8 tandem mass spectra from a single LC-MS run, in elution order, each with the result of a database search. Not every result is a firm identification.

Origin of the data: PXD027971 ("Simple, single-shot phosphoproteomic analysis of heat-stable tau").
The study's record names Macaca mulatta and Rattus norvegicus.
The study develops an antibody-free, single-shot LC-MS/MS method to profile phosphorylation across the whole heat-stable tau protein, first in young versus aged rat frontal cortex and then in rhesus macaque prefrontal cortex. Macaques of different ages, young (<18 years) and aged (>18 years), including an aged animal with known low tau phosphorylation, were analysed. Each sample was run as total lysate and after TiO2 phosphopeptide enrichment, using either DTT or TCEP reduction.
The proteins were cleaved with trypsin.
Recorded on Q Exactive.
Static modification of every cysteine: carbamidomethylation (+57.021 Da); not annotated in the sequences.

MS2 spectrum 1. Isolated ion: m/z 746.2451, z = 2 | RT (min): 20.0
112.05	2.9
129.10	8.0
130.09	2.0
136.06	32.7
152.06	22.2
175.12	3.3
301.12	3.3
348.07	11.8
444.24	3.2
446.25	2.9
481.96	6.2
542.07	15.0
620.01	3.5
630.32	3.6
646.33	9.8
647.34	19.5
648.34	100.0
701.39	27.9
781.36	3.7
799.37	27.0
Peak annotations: 175.12 y(1) | 301.12 b(3) | 781.36 y(6)
Leading candidate: [Acetyl]-SNGY[Phospho]S[Phospho]TDENFR
ID confidence: 0.40
Lower-ranked matches: [Acetyl]-S[Phospho]NGYS[Phospho]TDENFR (confidence 0.20); [Acetyl]-SNGYS[Phospho]T[Phospho]DENFR (confidence 0.15); [Acetyl]-SNGY[Phospho]ST[Phospho]DENFR (confidence 0.10)
The site of the modification is ambiguous.

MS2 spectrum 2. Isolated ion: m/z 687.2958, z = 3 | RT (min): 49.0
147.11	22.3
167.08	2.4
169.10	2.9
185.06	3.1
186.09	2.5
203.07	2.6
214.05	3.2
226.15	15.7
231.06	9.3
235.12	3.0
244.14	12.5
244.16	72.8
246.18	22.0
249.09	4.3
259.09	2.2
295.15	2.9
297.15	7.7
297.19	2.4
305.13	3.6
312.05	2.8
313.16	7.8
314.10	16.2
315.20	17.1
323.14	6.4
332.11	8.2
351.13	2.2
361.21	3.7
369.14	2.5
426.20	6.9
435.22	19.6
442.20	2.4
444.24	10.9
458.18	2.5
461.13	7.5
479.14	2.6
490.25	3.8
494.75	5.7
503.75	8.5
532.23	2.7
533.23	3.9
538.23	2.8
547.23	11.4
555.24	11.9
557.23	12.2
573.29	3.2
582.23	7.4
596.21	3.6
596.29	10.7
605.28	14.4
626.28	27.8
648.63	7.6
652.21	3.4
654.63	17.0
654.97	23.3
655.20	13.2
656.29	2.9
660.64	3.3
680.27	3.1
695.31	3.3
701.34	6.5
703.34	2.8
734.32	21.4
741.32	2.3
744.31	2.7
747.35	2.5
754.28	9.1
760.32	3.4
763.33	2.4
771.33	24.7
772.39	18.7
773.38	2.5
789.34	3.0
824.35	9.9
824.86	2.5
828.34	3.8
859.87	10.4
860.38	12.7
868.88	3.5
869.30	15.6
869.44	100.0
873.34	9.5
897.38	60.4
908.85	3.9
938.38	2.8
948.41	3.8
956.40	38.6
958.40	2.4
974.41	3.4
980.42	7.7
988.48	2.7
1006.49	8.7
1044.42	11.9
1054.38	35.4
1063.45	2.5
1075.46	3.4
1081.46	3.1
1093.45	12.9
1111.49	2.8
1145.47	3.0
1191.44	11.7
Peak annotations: 147.11 y(1) | 169.10 int. PA | 186.09 int. GQ | 226.15 y(2)-H2O | 235.12 int. HP | 244.16 y(2) | 259.09 int. EE | 297.15 int. PAQ | 313.16 b(3)-H3PO4 | 314.10 int. SED-H2O | 315.20 y(3) | 323.14 int. GQH | 332.11 int. SED | 426.20 int. PAQE | 435.22 y(8)²⁺ | 442.20 b(4)-H3PO4 | 444.24 y(4) | 458.18 int. AQEE | 494.75 y(9)-H2O²⁺ | 503.75 y(9)²⁺ | 547.23 b(10)-H3PO4²⁺ | 555.24 int. PAQEE | 557.23 b(5)-H3PO4 | 573.29 y(5) | 596.29 y(11)²⁺ | 626.28 int. PAQEEA | 654.63 parent-H3PO4³⁺ | 654.97 parent-H3PO4³⁺+i | 655.20 b(5) | 680.27 b(12)²⁺ | 695.31 b(13)-H3PO4²⁺ | 701.34 y(6) | 703.34 y(13)²⁺ | 744.31 b(13)²⁺ | 754.28 b(6) | 771.33 b(7)-H3PO4 | 772.39 y(7) | 824.35 b(15)-H3PO4²⁺ | 828.34 b(8)-H3PO4 | 859.87 b(16)-H3PO4²⁺ | 860.38 y(16)-NH3²⁺ | 868.88 y(16)²⁺ | 869.30 b(7) | 869.44 y(8) | 873.34 b(15)²⁺ | 908.85 b(16)²⁺ | 956.40 b(9)-H3PO4 | 988.48 y(9)-H2O | 1006.49 y(9) | 1054.38 b(9) | 1093.45 b(10)-H3PO4 | 1191.44 b(10)
Leading candidate: RS[Phospho]SEDVDGQHPAQEEAPK
ID confidence: 0.55
Lower-ranked matches: RSS[Phospho]EDVDGQHPAQEEAPK (confidence 0.40)
The site of the modification is ambiguous.

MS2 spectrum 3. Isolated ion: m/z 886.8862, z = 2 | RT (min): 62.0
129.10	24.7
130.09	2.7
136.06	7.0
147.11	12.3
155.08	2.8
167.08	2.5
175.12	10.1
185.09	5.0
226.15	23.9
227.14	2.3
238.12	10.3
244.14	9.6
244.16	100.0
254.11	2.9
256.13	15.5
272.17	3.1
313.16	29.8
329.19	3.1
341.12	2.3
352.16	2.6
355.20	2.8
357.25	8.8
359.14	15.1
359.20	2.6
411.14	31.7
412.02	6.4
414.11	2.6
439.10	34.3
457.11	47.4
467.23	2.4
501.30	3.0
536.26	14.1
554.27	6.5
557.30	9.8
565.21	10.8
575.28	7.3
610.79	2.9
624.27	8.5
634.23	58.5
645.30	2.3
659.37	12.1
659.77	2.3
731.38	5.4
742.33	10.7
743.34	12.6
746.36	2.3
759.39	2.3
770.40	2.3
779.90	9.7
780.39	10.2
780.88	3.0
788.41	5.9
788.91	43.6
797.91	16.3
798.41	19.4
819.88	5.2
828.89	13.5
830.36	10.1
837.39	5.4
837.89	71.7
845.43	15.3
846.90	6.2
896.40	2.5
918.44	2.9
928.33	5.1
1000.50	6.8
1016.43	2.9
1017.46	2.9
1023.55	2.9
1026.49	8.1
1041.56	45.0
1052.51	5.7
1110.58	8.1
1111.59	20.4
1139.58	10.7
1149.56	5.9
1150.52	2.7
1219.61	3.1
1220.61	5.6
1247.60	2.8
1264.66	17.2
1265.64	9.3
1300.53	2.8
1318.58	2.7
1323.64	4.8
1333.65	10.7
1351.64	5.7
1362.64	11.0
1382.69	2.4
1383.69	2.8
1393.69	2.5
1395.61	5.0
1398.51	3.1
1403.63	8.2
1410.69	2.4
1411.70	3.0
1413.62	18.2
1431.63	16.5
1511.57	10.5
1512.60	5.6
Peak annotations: 129.10 y(1)-H2O | 130.09 y(1)-NH3 | 147.11 y(1) | 155.08 int. PG | 226.15 y(2)-H2O | 227.14 y(2)-NH3 | 244.14 b(2) | 244.16 y(2) | 313.16 b(3)-H3PO4 | 355.20 int. GSLP | 357.25 y(3) | 411.14 b(3) | 467.23 b(5)-H3PO4 | 501.30 y(5) | 565.21 b(5) | 634.23 b(6)-H3PO4 | 659.37 y(7) | 659.77 b(14)-H3PO4²⁺ | 770.40 y(8)-H2O | 788.41 y(8) | 830.36 b(8)-H3PO4 | 837.89 parent-H3PO4²⁺ | 845.43 y(9) | 928.33 b(8) | 1016.43 b(10)-H3PO4 | 1023.55 y(11)-H2O | 1041.56 y(11) | 1110.58 y(12)-H3PO4 | 1264.66 y(14)-H3PO4 | 1398.51 b(14)-H2O | 1431.63 b(15)-H3PO4
Leading candidate: SRS[Phospho]PGS[Phospho]PVGEGTGSLPK
ID confidence: 0.70
Lower-ranked matches: S[Phospho]RSPGS[Phospho]PVGEGTGSLPK (confidence 0.30)
The site of the modification is ambiguous.

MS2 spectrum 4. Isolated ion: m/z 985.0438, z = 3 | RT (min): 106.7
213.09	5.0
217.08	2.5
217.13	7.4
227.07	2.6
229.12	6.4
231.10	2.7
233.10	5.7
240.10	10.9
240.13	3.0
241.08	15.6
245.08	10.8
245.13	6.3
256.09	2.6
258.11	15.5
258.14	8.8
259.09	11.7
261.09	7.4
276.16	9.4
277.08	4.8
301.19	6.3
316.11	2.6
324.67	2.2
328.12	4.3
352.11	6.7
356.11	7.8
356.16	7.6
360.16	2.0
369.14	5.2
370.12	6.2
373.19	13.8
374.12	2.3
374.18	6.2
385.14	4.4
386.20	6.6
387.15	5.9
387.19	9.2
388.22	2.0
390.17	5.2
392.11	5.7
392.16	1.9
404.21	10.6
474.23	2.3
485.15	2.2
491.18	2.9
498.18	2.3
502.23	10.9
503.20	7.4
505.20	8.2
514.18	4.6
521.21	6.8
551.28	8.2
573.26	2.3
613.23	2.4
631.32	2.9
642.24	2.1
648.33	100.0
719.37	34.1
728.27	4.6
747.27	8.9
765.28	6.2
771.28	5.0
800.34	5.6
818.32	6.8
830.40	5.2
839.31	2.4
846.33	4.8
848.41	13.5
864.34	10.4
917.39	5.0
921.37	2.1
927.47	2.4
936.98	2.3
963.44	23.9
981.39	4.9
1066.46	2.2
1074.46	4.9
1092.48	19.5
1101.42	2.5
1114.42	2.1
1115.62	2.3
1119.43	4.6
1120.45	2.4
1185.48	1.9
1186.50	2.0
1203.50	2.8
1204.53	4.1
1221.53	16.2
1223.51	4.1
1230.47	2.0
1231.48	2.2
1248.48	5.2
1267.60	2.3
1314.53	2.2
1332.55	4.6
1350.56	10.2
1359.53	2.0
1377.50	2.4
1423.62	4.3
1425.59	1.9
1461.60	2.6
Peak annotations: 217.08 int. ED-CO | 217.13 int. PF-CO | 227.07 int. ED-H2O | 231.10 int. EE-CO | 233.10 a(2) | 240.10 int. EQ-H2O | 241.08 int. EE-H2O | 245.08 int. ED | 245.13 int. PF | 258.11 int. EQ | 258.14 y(2)-H2O | 259.09 int. EE | 261.09 b(2) | 276.16 y(2) | 277.08 int. M[Oxidation]E | 316.11 int. DEA | 324.67 y(5)²⁺ | 356.11 int. EED-H2O | 356.16 b(3)-H2O | 369.14 int. EEQ-H2O | 373.19 int. PFQ | 374.12 int. EED | 374.18 b(3) | 386.20 y(3)-H2O | 387.15 int. EEQ | 387.19 y(3)-NH3 | 390.17 int. LM[Oxidation]E | 392.11 int. M[Oxidation]ED | 404.21 y(3) | 491.18 int. M[Oxidation]EDV | 502.23 int. PFQE | 503.20 b(4)-H2O | 505.20 int. LM[Oxidation]ED | 521.21 b(4) | 551.28 y(4) | 648.33 y(5) | 719.37 y(6) | 747.27 b(6)-H2O | 765.28 b(6) | 830.40 y(7)-H2O | 846.33 b(7)-H2O | 848.41 y(7) | 864.34 b(7) | 921.37 b(8) | 963.44 y(8) | 1074.46 y(9)-H2O | 1092.48 y(9) | 1119.43 b(10)-H3PO4 | 1203.50 y(10)-H2O | 1221.53 y(10) | 1248.48 b(11)-H3PO4 | 1332.55 y(11)-H2O | 1350.56 y(11) | 1377.50 b(12)-H3PO4 | 1461.60 y(12)-NH3
Leading candidate: EMLM[Oxidation]EDVGS[Phospho]EEEQEEEDEAPFQEK
ID confidence: 0.95
Lower-ranked matches: EM[Oxidation]LMEDVGS[Phospho]EEEQEEEDEAPFQEK (confidence 0.05)
The site of the modification is ambiguous.
Calculated mass: 2952.1090 Da

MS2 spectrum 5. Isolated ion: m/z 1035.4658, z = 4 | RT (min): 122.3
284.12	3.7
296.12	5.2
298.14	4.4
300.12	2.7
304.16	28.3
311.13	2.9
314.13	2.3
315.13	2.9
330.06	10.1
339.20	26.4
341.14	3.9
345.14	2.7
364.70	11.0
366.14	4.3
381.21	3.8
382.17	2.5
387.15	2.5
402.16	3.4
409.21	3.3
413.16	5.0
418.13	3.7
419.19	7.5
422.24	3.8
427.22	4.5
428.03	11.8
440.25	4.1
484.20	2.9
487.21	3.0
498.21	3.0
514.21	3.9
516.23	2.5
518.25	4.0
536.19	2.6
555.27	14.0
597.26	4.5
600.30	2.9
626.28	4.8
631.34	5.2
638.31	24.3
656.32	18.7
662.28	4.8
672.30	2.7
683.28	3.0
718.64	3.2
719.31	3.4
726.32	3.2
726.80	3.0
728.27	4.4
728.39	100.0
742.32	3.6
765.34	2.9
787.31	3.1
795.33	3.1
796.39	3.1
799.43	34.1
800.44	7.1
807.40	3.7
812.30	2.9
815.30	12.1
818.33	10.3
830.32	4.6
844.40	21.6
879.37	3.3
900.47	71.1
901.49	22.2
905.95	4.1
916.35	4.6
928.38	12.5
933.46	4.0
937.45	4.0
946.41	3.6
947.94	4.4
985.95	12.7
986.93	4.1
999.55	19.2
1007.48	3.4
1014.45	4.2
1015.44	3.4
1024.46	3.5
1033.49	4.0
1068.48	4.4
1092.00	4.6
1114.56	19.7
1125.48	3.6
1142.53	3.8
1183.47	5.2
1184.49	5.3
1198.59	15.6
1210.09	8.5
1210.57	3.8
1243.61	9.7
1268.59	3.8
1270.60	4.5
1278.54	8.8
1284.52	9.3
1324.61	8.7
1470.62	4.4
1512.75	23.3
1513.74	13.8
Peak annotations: 296.12 b(3)-H2O | 298.14 int. PAE | 304.16 y(2) | 314.13 b(3) | 339.20 int. PLQ | 364.70 y(6)²⁺ | 402.16 y(3)-NH3 | 409.21 b(4)-H2O | 413.16 int. PAED | 419.19 y(3) | 427.22 b(4) | 440.25 int. PLQT | 514.21 int. PTAED | 518.25 y(4) | 555.27 b(5) | 631.34 y(5) | 638.31 b(6)-H2O | 656.32 b(6) | 728.39 y(6) | 799.43 y(7) | 807.40 y(15)²⁺ | 900.47 y(8) | 905.95 y(17)-H3PO4²⁺ | 999.55 y(9) | 1024.46 y(29)³⁺ | 1068.48 b(10) | 1114.56 y(10) | 1243.61 y(11) | 1470.62 b(14) | 1512.75 y(14)
Leading candidate: ESPLQTPAEDGSEELGSETSDAKS[Phospho]TPTAEDVTAPLVDER
ID confidence: 0.40
Lower-ranked matches: ESPLQTPAEDGSEELGSETSDAKST[Phospho]PTAEDVTAPLVDER (confidence 0.15); ESPLQTPAEDGSEELGSETS[Phospho]DAKSTPTAEDVTAPLVDER (confidence 0.15); ESPLQTPAEDGSEELGS[Phospho]ETSDAKSTPTAEDVTAPLVDER (confidence 0.15)
The site of the modification is ambiguous.

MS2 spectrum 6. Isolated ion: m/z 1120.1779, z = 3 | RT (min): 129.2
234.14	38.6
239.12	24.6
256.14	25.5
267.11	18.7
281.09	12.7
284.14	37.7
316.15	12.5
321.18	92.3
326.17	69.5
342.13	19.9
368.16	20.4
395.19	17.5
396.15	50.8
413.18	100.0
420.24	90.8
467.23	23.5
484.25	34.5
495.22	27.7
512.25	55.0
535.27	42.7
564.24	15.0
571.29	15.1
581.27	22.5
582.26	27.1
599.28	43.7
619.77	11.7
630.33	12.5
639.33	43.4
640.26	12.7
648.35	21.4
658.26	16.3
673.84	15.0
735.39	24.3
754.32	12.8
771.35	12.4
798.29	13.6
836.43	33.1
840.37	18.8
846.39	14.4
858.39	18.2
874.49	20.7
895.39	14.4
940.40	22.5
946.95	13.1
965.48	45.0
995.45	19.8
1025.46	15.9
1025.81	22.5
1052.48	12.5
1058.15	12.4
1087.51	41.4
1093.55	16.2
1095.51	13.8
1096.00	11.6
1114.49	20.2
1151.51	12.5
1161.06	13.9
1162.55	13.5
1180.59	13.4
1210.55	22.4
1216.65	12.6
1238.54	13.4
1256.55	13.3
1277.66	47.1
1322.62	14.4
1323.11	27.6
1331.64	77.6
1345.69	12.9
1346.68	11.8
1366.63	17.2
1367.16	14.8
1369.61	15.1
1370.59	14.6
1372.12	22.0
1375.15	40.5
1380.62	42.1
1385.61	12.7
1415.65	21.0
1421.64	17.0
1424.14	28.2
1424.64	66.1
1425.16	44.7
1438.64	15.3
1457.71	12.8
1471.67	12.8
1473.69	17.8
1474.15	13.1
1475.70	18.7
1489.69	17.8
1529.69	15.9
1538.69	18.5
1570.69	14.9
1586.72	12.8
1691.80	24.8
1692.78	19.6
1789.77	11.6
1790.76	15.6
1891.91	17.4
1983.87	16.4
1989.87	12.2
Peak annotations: 234.14 y(2) | 256.14 a(2) | 284.14 b(2) | 316.15 int. EVS | 321.18 y(3) | 326.17 int. PEV | 342.13 int. PED | 413.18 b(3) | 420.24 y(4) | 484.25 a(4) | 512.25 b(4) | 535.27 y(5) | 571.29 a(5) | 581.27 b(5)-H2O | 599.28 b(5) | 630.33 y(12)-H2O²⁺ | 639.33 y(12)²⁺ | 648.35 y(6) | 658.26 int. PEDTQS | 673.84 y(13)-H3PO4²⁺ | 735.39 y(7) | 836.43 y(8) | 846.39 y(16)-H3PO4²⁺ | 895.39 y(16)²⁺ | 940.40 b(8) | 965.48 y(9) | 995.45 y(18)²⁺ | 1058.15 y(29)³⁺ | 1087.51 parent-H3PO4³⁺ | 1095.51 y(20)²⁺ | 1114.49 parent-NH3³⁺ | 1151.51 b(10)-H2O | 1161.06 y(22)-H3PO4²⁺ | 1180.59 y(11) | 1238.54 b(11)-H2O | 1256.55 b(11) | 1277.66 y(12) | 1331.64 y(25)-H3PO4²⁺ | 1346.68 y(13)-H3PO4 | 1369.61 b(12) | 1372.12 y(25)-NH3²⁺ | 1375.15 y(26)-H3PO4²⁺ | 1380.62 y(25)²⁺ | 1424.14 y(26)²⁺ | 1424.64 y(26)²⁺+i | 1438.64 b(13)-H2O | 1473.69 y(27)²⁺ | 1475.70 y(14)-H3PO4 | 1529.69 y(28)-NH3²⁺ | 1586.72 y(29)²⁺ | 1691.80 y(16)-H3PO4 | 1789.77 y(16) | 1790.76 y(16)+i | 1891.91 y(18)-H3PO4 | 1983.87 b(18)-H3PO4 | 1989.87 y(18)
Leading candidate: WPEVSPEDTQSLSLSEES[Phospho]PSKETSLDVSSK
ID confidence: 0.98
Calculated mass: 3357.5025 Da

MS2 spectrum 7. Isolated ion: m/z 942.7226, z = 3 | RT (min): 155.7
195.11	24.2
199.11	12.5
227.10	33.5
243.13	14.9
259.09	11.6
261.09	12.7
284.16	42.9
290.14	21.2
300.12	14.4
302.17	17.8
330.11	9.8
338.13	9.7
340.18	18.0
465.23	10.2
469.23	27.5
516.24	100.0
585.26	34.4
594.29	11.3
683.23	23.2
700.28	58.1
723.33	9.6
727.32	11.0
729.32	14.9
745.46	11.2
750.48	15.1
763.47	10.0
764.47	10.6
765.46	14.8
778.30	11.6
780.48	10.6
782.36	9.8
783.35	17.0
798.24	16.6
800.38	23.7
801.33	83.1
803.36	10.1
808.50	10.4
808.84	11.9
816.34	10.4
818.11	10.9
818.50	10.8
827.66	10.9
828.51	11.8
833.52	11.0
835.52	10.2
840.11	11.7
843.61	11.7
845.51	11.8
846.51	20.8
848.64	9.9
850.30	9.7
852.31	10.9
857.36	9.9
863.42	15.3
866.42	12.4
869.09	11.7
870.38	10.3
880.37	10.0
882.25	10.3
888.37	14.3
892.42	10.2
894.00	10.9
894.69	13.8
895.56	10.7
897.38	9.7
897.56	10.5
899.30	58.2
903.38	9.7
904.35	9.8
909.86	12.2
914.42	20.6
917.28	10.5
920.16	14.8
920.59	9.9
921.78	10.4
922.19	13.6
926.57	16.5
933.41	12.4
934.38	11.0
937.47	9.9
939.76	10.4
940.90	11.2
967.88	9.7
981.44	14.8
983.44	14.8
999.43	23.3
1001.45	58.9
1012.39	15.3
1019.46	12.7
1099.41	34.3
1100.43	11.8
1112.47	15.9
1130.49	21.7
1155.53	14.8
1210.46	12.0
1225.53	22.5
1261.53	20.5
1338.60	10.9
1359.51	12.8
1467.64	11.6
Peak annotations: 199.11 int. EP-CO | 227.10 int. EP | 243.13 int. EL | 259.09 int. EE | 261.09 int. EM | 284.16 b(3)-H2O | 290.14 y(2) | 302.17 b(3) | 340.18 int. PEL | 465.23 b(4) | 469.23 int. EPEL | 516.24 y(4) | 585.26 y(5)-H3PO4 | 594.29 b(5)-H2O | 683.23 y(5) | 700.28 y(6)-H3PO4 | 723.33 b(6)-H2O | 801.33 y(13)²⁺ | 870.38 b(7) | 899.30 y(7) | 914.42 y(8)-H3PO4 | 999.43 b(8) | 1001.45 y(9)-H3PO4 | 1012.39 y(8) | 1099.41 y(9) | 1130.49 y(10)-H3PO4 | 1210.46 y(10)-H2O | 1225.53 b(10) | 1261.53 y(11)-H3PO4 | 1338.60 b(11) | 1359.51 y(11) | 1467.64 b(12)
Leading candidate: TSLYFEEEPELEMESLTDS[Phospho]PEDR
ID confidence: 0.99
Calculated mass: 2825.1514 Da

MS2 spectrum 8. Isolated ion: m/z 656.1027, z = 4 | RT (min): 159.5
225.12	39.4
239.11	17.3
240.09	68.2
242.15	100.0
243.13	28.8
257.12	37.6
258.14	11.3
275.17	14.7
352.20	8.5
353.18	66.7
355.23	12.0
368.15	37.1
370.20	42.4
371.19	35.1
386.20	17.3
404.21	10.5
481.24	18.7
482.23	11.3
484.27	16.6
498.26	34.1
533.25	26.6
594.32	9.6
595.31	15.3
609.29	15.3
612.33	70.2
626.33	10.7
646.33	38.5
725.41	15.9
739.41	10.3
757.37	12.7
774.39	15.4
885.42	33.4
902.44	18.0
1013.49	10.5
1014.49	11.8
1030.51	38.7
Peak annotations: 225.12 b(2)-NH3 | 242.15 b(2) | 243.13 int. LE | 257.12 int. QQ | 258.14 y(2)-NH3 | 275.17 y(2) | 353.18 int. QLE-H2O | 355.23 b(3) | 370.20 int. QIQ | 371.19 int. QLE | 386.20 y(3)-H2O | 404.21 y(3) | 484.27 b(4) | 498.26 int. QIQQ | 533.25 y(4) | 594.32 b(5)-H2O | 595.31 b(5)-NH3 | 612.33 b(5) | 646.33 y(5) | 725.41 b(6) | 774.39 y(6) | 885.42 y(7)-NH3 | 902.44 y(7) | 1030.51 y(8)
Leading candidate: LQLEQIQQLQQQLQQQLEEQK
ID confidence: 0.99
Calculated mass: 2620.3820 Da